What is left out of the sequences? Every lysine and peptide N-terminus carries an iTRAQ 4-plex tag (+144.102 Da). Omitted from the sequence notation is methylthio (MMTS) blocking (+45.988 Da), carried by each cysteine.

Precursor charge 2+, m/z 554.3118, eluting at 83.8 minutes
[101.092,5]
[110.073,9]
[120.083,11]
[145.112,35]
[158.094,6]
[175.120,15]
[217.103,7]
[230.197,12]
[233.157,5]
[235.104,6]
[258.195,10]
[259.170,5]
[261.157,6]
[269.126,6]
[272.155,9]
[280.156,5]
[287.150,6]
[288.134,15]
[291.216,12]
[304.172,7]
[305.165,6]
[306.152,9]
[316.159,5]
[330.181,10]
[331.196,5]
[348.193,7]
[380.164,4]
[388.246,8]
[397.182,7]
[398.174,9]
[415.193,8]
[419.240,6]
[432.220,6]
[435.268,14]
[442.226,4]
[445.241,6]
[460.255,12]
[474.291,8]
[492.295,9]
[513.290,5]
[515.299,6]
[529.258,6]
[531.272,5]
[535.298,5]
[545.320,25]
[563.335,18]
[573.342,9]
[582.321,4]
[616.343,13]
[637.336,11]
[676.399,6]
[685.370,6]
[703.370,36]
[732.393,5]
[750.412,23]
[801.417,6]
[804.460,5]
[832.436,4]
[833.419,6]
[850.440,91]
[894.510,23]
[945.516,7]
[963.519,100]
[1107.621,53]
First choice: LFSALQER
Chance of being right: 99%
PTMs: only the fixed ones
Chemical formula: C47[13C]3H82N13[15N]O14
Precursor error: -10.4 ppm
Explained intensity: 36%
Backbone bonds with an ion: 7 of 7
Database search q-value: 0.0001
Measured neutral mass: 1106.609 Da
Ion assignments: [(120.083, "imm. F"), (158.094, "y1-NH3"), (175.120, "y1"), (230.197, "a1"), (258.195, "b1"), (415.193, "y3-NH3"), (432.220, "y3"), (474.291, "b3-H2O"), (492.295, "b3"), (545.320, "prec-H2O^2"), (563.335, "b4"), (616.343, "y5"), (685.370, "y6-H2O"), (703.370, "y6"), (804.460, "b6"), (832.436, "y7-H2O"), (833.419, "y7-NH3"), (850.440, "y7")]

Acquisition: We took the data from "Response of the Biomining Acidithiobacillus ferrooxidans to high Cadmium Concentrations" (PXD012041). The sample under study is from Acidithiobacillus ferrooxidans ATCC 53993. Experimental condition: strain: ATCC 53993; material: cells; itraq mix: control (114), adapted to 100 mM CdSO4 (115), 60 min shock in 75 mM CdSO4 (116). Protein digestion was performed with trypsin. MS/MS acquired on TripleTOF 5600.